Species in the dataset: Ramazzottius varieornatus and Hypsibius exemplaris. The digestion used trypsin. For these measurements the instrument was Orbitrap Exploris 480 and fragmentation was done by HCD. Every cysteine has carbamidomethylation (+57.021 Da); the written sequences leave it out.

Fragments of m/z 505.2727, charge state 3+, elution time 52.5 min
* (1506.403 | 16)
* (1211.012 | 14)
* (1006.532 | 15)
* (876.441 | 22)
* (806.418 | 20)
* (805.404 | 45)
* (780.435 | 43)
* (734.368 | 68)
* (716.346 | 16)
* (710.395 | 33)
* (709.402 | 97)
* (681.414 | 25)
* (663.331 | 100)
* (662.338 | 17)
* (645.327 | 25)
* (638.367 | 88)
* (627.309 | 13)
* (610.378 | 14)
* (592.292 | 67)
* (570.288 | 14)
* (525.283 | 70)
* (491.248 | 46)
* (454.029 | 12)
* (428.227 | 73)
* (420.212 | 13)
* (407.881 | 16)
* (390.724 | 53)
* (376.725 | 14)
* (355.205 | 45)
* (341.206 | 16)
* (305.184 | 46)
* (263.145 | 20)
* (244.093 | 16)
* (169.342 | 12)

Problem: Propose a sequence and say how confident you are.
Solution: GRVDPLAAAATADGTK - very high, 99%

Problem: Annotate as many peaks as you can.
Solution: 244.093 is ADG internal | 263.145 is b5^2 | 305.184 is y3 | 355.205 is b7^2 | 390.724 is b8^2 | 420.212 is y4 | 428.227 is b4 | 491.248 is y5 | 525.283 is b5 | 592.292 is y6 | 638.367 is b6 | 645.327 is y7-H2O | 663.331 is y7 | 709.402 is b7 | 716.346 is y8-H2O | 734.368 is y8 | 780.435 is b8 | 805.404 is y9 | 876.441 is y10 | 1006.532 is b11-NH3

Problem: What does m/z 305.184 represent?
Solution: The identity of the m/z 305.184 peak is y3: the last 3 residues (GTK), charge 1+.